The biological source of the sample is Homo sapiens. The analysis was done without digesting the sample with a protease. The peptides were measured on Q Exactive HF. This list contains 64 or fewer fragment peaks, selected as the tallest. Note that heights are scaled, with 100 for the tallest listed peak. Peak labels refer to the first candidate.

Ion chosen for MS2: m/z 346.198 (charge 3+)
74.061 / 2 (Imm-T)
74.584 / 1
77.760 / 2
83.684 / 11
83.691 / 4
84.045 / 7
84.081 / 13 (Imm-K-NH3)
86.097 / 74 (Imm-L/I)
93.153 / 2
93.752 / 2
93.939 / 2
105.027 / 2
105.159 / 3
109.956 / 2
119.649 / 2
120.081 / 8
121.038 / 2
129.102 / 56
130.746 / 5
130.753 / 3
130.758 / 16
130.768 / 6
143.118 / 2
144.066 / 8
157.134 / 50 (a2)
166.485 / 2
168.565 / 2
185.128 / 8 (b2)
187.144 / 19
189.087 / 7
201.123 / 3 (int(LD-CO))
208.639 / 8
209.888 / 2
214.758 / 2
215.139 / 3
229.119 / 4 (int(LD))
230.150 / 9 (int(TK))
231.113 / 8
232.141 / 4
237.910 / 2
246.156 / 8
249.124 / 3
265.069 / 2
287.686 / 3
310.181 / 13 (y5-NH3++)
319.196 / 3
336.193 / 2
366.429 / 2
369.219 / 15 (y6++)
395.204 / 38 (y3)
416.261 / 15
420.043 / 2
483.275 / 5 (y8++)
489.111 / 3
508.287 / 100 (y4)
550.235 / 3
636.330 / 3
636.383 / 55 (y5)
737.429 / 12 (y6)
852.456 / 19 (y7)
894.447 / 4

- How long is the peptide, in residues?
  9 amino acid residues.

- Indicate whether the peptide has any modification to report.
  No, nothing to report.

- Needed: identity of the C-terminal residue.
  Tyrosine, i.e. Y.

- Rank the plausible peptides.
  ALDTKIGRY [99%]

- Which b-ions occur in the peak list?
  b2.

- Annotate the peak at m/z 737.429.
  m/z 737.429 corresponds to y6, i.e. the last 6 residues (TKIGRY), charge 1+.